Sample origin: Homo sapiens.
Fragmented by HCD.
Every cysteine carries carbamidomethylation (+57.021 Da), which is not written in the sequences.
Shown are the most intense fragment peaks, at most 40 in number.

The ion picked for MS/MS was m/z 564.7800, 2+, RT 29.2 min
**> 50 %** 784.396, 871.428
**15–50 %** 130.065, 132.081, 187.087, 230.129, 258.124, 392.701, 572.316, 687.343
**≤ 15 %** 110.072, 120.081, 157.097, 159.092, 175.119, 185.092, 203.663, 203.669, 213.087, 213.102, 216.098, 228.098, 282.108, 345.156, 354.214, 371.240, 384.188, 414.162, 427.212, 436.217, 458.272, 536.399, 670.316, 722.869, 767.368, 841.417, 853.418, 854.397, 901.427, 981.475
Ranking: {"AWSPDNSPVR": "90%"}
Mods: none; Monoisotopic mass: 1127.5360 Da; Error: +8.4 ppm; Explained intensity: 73%; Backbone bonds with an ion: 7 of 9; Protein's organism: Homo sapiens; Neutral mass: 1127.545 Da; Order taken from the database: A1-W2, P8-V9
Interpreted peaks: {"y8+": 871.428, "y7+": 784.396, "b2+": 258.124, "y5+": 572.316, "a2+": 230.129, "y7++": 392.701, "y6+": 687.343, "y8-H2O++": 427.212, "y3+": 371.240, "y8++": 436.217, "y1+": 175.119, "y4+": 458.272, "immonium W": 159.092, "b3+": 345.156, "internal SP": 185.092, "internal PD": 213.087, "internal SP-CO": 157.097, "y3-NH3+": 354.214, "y8-H2O+": 853.418, "y7-NH3+": 767.368, "internal SPDN": 414.162, "y6-NH3+": 670.316, "y8-NH3+": 854.397, "y7-NH3++": 384.188}